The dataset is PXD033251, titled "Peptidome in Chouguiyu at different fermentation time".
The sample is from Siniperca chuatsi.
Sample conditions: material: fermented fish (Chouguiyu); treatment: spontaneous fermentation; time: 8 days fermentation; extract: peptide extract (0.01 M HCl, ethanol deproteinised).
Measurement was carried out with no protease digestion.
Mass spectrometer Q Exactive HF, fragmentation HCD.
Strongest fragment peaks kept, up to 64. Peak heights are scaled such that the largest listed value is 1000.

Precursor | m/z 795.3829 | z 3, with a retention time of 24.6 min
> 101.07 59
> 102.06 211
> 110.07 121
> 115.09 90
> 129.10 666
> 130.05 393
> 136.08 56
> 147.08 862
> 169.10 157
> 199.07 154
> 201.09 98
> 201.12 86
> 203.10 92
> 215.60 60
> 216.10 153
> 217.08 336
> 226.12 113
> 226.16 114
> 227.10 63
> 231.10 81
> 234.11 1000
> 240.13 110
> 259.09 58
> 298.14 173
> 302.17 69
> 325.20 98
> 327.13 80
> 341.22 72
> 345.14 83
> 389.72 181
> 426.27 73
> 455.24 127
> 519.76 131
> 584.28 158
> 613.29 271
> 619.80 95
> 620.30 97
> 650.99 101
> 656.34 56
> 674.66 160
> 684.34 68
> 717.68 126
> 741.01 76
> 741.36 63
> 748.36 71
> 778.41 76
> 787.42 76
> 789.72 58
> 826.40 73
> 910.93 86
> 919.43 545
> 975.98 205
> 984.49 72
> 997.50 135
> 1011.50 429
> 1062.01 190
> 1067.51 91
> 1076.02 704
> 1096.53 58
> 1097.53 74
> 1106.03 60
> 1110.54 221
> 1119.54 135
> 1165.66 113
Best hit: RKVQHEMEEAQERADIAESQ
Reliability: high, 98%
Calculated mass: 2383.1186 Da | Share of listed intensity explained: 62% | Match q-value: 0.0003 | Measured neutral mass: 2383.127 Da | Stretches of unproven order: R1-H5, Q11-R13, A14-D15
Identified fragments: 101.07 -> immonium Q; 102.06 -> immonium E; 110.07 -> immonium H; 130.05 -> y1-17; 147.08 -> y1; 201.09 -> internal EA; 216.10 -> y2-18; 217.08 -> y2-17; 231.10 -> internal EE-28; 234.11 -> y2; 259.09 -> internal EE; 325.20 -> b5(2+); 345.14 -> y3-18; 389.72 -> b6(2+); 455.24 -> b7(2+); 519.76 -> b8(2+); 584.28 -> b9(2+); 619.80 -> b10(2+); 620.30 -> b10(2+)+i; 826.40 -> b13(2+); 910.93 -> b15-17(2+); 919.43 -> b15(2+); 975.98 -> b16(2+); 1011.50 -> b17(2+); 1067.51 -> b18-17(2+); 1076.02 -> b18(2+); 1110.54 -> b19-18(2+); 1119.54 -> b19(2+)